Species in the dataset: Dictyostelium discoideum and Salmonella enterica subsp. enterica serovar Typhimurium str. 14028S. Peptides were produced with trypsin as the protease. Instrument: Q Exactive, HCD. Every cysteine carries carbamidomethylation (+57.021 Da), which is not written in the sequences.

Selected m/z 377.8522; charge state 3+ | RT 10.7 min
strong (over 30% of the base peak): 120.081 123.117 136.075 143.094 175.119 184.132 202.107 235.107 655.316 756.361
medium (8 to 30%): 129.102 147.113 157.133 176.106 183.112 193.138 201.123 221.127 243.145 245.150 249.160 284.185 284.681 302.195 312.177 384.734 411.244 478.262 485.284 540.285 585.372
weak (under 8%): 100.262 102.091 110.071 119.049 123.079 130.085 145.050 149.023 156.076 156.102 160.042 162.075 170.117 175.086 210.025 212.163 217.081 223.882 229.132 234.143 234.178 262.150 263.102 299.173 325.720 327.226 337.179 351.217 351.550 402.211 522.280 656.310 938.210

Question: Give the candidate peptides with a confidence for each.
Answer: LDFTDEVHR (99%)

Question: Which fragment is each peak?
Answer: 110.07 -> immonium H; 120.08 -> immonium F; 175.12 -> y1; 201.12 -> a2; 312.18 -> y2; 411.24 -> y3; 522.28 -> y4-H2O; 540.29 -> y4; 655.32 -> y5; 756.36 -> y6

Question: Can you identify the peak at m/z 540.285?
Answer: m/z 540.285 is labelled y4, which refers to the last 4 residues (EVHR), charge 1+.

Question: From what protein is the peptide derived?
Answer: NAD(P) transhydrogenase, mitochondrial (DDB_G0269046, Q55F30, Dictyostelium discoideum), residues 484 to 492.

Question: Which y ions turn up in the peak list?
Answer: y1, y2, y3, y4, y5 and y6.